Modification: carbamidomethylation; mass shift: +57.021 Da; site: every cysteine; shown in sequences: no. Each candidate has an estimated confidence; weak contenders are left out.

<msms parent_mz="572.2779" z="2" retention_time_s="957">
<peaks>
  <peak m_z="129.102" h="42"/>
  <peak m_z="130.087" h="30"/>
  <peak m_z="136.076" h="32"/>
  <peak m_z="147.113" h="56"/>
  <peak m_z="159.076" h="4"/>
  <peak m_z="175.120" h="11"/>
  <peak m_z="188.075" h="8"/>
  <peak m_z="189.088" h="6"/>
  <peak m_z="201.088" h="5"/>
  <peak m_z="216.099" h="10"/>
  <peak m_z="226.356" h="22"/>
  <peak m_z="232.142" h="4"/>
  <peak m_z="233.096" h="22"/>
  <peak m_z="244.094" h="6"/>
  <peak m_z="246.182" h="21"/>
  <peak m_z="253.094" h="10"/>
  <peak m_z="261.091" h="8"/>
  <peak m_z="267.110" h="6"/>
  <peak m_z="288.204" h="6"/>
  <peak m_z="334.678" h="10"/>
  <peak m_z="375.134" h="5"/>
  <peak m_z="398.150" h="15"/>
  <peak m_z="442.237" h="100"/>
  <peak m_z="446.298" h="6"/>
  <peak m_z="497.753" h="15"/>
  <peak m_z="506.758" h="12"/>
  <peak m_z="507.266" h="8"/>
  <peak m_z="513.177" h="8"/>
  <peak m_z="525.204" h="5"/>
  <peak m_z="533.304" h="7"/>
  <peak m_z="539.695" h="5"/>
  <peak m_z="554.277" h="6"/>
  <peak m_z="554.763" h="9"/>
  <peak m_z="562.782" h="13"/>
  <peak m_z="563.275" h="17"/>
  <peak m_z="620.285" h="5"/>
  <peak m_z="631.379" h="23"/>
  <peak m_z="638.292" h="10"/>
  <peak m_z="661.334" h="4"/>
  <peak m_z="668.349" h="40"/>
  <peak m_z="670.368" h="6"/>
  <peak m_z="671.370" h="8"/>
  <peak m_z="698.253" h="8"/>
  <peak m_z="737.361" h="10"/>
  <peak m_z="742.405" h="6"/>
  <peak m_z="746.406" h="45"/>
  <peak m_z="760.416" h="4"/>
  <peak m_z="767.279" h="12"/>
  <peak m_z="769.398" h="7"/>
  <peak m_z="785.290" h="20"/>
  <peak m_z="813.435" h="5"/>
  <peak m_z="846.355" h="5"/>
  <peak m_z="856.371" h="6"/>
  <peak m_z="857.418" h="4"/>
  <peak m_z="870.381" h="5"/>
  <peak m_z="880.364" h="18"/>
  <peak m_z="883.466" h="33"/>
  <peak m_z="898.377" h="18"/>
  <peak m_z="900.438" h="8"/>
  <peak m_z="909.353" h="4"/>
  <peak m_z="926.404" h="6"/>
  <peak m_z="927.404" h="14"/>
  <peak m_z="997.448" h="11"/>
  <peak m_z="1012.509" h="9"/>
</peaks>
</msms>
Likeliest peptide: MEHDGQSLVK
Posterior probability: 0.99
Next best: none close
Modifications: none
Molecular formula: C47H78N14O17S
Theoretical neutral mass: 1142.5390 Da
Matched intensity: 64%
Cleavages seen: 8 of 9
Protein match: Protein ITPRID2 (ITPRID2, P28290)
Position in protein: 788-797
Organism: Homo sapiens
Peptide ends: one end was not made by the enzyme
Order not shown by the fragments: G5-Q6
Peak assignments: 147.113: y(1), 246.182: y(2), 446.298: y(4), 631.379: y(6), 746.406: y(7), 883.466: y(8), 442.237: y(8)²⁺, 1012.509: y(9), 506.758: y(9)²⁺, 261.091: b(2), 398.150: b(3), 513.177: b(4), 698.253: b(6), 785.290: b(7), 898.377: b(8), 997.448: b(9), 129.102: y(1)-H2O, 130.087: y(1)-NH3, 497.753: y(9)-H2O²⁺, 767.279: b(7)-H2O, 880.364: b(8)-H2O, 233.096: a(2), 870.381: a(8), 563.275: precursor-H2O²⁺, 216.099: int QS, 253.094: int HD, 267.110: int EH

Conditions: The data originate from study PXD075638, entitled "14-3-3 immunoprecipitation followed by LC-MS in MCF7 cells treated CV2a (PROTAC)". Sample source (organism): Homo sapiens. Conditions of this sample: strain: MCF7; material: cells; extract: pan-14-3-3 immunoprecipitation. Cleavage enzyme: trypsin. Note that the data were acquired on Orbitrap Exploris 480 with HCD fragmentation.